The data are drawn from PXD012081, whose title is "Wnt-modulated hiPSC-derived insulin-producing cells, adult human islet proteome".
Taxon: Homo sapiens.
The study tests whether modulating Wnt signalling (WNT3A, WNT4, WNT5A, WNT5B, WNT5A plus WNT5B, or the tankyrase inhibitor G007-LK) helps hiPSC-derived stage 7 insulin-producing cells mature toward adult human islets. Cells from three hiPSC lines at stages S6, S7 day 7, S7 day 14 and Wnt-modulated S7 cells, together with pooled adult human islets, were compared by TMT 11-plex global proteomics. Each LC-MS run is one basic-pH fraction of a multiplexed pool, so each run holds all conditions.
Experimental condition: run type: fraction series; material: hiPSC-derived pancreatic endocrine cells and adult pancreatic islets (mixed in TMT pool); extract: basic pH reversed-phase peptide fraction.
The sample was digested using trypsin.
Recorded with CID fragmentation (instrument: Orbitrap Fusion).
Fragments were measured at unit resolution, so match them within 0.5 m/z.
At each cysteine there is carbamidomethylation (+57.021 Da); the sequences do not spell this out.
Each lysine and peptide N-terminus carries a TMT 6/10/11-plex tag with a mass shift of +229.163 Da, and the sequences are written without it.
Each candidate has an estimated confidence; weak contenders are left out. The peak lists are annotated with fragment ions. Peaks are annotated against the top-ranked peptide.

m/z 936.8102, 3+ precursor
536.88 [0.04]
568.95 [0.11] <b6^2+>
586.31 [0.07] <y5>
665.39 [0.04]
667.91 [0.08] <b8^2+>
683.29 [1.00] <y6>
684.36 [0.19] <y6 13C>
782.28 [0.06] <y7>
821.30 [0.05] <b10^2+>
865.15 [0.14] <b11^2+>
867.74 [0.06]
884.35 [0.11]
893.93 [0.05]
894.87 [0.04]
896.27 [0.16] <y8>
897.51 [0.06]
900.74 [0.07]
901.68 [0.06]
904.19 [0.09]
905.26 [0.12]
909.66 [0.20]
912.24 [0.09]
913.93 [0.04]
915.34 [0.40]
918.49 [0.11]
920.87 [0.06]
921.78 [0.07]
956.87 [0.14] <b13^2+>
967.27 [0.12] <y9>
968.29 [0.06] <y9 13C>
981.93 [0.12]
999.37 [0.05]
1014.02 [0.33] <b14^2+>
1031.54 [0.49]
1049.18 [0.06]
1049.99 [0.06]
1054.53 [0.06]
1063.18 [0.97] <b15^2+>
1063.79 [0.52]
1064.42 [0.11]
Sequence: KEM(+15.99)SADVVCM(+15.99)SLANVPPGEQR, 99%
Modifications: oxidation on M3 and oxidation on M10; Elemental formula: C111[13C]8H200N30[15N]2O39S3; Theoretical neutral mass: 2807.4022 Da; Mass error: +2.3 ppm; Share of listed intensity explained: 52%; Bond coverage: 9 of 20; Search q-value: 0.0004; Taxon: Homo sapiens